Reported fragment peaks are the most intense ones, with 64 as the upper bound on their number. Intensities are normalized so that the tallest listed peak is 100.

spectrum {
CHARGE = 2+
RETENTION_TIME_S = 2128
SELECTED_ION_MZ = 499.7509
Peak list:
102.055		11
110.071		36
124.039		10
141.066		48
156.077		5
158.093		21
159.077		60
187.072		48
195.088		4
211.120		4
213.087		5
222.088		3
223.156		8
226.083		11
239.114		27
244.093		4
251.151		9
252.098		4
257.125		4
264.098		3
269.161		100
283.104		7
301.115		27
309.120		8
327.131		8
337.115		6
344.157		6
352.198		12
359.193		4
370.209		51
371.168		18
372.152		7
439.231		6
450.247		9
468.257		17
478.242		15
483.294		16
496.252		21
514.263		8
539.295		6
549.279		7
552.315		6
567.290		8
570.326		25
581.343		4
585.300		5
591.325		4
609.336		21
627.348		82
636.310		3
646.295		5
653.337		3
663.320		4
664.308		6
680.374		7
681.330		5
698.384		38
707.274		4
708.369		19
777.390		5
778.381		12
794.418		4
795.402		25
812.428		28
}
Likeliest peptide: GENAGSLTHI, 0.99
PTMs: none
Monoisotopic mass: 997.4829 Da
Precursor mass error: +4.4 ppm
Matched intensity: 68%
Bond coverage: 7 of 9
From protein: PDZ and LIM domain protein 7 (PDLIM7, Q9NR12)
Protein positions: 55-64
Measured neutral mass: 997.487 Da
Stretches of unproven order: G1-E2, H9-I10
Interpreted peaks:
102.055	immonium E
110.071	immonium H
159.077	a2
187.072	b2
211.120	internal TH-CO
226.083	internal EN-H2O
239.114	internal TH
244.093	internal EN
251.151	y2-H2O
269.161	y2
283.104	b3-H2O
301.115	b3
344.157	a4
352.198	y3-H2O
359.193	internal GSLT
370.209	y3
372.152	b4
439.231	internal SLTH
483.294	y4
552.315	y5-H2O
570.326	y5
609.336	y6-H2O
627.348	y6
680.374	y7-H2O
698.384	y7
794.418	y8-H2O
795.402	y8-NH3
812.428	y8

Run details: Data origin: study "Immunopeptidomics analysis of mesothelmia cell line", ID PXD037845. Derived from Homo sapiens. Keep in mind that nobody digested this sample with a protease before measuring it. Instrument of acquisition: Orbitrap Fusion.